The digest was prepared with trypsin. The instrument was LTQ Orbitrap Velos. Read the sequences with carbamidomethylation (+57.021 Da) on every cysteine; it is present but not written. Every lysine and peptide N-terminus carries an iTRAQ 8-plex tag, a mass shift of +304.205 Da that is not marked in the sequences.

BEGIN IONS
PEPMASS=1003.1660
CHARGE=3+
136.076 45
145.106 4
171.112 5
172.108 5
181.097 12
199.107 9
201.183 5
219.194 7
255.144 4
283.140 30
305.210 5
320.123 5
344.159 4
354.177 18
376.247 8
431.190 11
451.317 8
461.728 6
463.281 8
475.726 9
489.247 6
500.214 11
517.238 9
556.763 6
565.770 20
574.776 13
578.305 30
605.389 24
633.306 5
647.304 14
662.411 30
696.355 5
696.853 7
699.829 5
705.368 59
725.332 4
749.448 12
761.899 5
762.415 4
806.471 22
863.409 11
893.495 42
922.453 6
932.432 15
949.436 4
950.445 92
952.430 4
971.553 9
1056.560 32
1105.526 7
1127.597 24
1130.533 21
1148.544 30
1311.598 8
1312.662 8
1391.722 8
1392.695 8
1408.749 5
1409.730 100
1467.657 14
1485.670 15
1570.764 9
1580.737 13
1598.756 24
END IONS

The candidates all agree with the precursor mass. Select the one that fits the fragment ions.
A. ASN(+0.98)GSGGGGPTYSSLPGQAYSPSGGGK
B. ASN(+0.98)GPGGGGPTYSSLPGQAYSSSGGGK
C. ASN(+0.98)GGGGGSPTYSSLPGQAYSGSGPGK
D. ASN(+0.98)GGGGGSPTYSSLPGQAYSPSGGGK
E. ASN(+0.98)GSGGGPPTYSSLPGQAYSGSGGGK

ASN(+0.98)GGGGGSPTYSSLPGQAYSGSGPGK, choice C. Ion matches (b and y): 17 for A, 4 for B, 20 for C, 18 for D and 4 for E.

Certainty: confident
Ion assignments: 136.076 imm Y, 171.112 PT-28 internal, 181.097 PT-18 internal, 199.107 PT internal, 283.140 PGQ internal, 305.210 whole tag, 354.177 PGQA internal, 376.247 b1, 451.317 y1, 463.281 b2, 517.238 PGQAY internal, 578.305 b3, 605.389 y3, 662.411 y4, 696.355 y12-18^2+, 696.853 y12-17^2+, 705.368 y12^2+, 749.448 y5, 806.471 y6, 863.409 b8, 893.495 y7, 922.453 a9, 932.432 b9-18, 950.445 b9, 1056.560 y8, 1127.597 y9, 1130.533 b11-18, 1148.544 b11, 1311.598 b12, 1312.662 y11, 1391.722 y12-18, 1392.695 y12-17, 1409.730 y12, 1467.657 b14-18, 1485.670 b14, 1570.764 a15, 1580.737 b15-18, 1598.756 b15